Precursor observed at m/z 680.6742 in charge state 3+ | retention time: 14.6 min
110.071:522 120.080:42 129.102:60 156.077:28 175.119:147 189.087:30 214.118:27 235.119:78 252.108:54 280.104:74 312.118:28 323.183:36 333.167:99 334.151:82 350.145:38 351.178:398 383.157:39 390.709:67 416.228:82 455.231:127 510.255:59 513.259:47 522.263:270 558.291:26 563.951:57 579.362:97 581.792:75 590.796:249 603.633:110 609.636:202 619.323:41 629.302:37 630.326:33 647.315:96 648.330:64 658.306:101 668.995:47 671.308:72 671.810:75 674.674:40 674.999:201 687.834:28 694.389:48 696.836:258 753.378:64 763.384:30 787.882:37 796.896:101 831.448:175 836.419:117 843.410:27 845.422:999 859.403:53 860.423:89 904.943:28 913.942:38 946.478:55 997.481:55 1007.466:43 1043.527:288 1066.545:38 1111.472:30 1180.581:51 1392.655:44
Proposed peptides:
1) VNHPSLPDHPDHDLYKR | very strong
Modifications: none
Theoretical neutral mass: 2038.9973 Da
Matched intensity: 81%
Cleavages seen: 13 of 16
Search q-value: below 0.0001
Protein: O-acetylhomoserine/O-acetylserine sulfhydrylase (Amuc_2013, B2UP52)
Location: 318-334
Order not shown by the fragments: V1-N2, P7-D8, Y15-K16
Peak assignments: 845.422 (y14 2+), 110.071 (Imm-H), 351.178 (b3), 1043.527 (y8), 522.263 (y8 2+), 696.836 (y11 2+), 590.796 (y9 2+), 609.636 (y15 3+), 674.999 (p-NH3 3+), 831.448 (y6), 175.119 (y1), 836.419 (y14-H2O 2+), 796.896 (y13 2+), 333.167 (b3-H2O), 579.362 (y4), 647.315 (int PSLPDH), 860.423 (b8), 416.228 (y6 2+), 334.151 (b3-NH3), 235.119 (int HP), 581.792 (y9-H2O 2+), 753.378 (y12 2+), 510.255 (int PSLPD), 563.951 (y14 3+), 997.481 (b9), 946.478 (y7), 252.108 (int NH), 1180.581 (y9), 694.389 (y5), 513.259 (y8-H2O 2+), 1392.655 (y11), 674.674 (p-H2O 3+), 913.942 (y15 2+), 350.145 (int PDH), 787.882 (b14 2+), 323.183 (a3), 687.834 (y11-H2O 2+), 904.943 (y15-H2O 2+), 843.410 (b8-NH3), 214.118 (b2)

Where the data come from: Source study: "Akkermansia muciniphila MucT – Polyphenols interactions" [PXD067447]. Origin (species): Akkermansia muciniphila ATCC BAA-835. Experimental condition: strain: MucT (ATCC BAA-835); material: cells; medium: basal medium; treatment: vehicle control; time: 12 h. Peptides were generated by digestion with trypsin. Fragmentation: HCD; instrument: Orbitrap Exploris 480.